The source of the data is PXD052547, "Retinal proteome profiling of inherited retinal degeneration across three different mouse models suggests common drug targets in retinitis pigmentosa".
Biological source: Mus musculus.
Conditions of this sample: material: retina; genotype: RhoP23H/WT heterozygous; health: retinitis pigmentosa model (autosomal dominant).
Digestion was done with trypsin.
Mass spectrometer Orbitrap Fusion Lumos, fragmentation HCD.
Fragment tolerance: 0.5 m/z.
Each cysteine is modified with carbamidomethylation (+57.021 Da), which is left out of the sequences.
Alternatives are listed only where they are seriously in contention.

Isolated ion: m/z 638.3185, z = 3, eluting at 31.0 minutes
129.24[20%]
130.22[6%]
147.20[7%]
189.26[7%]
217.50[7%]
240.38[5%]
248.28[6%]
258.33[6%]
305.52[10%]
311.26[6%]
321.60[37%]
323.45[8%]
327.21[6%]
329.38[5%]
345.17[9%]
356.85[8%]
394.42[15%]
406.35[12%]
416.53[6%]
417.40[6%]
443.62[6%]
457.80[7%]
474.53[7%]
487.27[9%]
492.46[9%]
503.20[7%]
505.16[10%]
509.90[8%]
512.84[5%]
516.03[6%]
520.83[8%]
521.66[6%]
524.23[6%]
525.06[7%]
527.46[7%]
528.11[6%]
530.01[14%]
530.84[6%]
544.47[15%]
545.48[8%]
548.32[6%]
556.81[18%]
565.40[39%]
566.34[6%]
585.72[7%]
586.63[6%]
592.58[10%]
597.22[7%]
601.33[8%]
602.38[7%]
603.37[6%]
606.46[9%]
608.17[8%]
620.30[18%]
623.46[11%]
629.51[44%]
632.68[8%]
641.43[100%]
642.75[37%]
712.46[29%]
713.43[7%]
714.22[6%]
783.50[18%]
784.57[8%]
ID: DTQAEKQEQAAAPGPAATK via the M+1 peak - good
Modifications: none
Molecular formula: C79H130N24O31
Explained intensity: 45%
Order taken from the database: D1-Q3, A4-K6, Q7-Q9, P15-A17
Assignments: 147.20: y1+ +K, 248.28: y2+ +T, 487.27: y5+ +PAA, 544.47: y6+ +G, 641.43: y7+ +P, 321.60: y7++, 712.46: y8+ +A, 783.50: y9+ +A, 620.30: y13++, 345.17: b3+ +DTQ, 530.01: b9++, 565.40: b10++ +A, 129.24: y1-H2O+, 623.46: y7-H2O+, 327.21: b3-H2O+, 520.83: b9-H2O++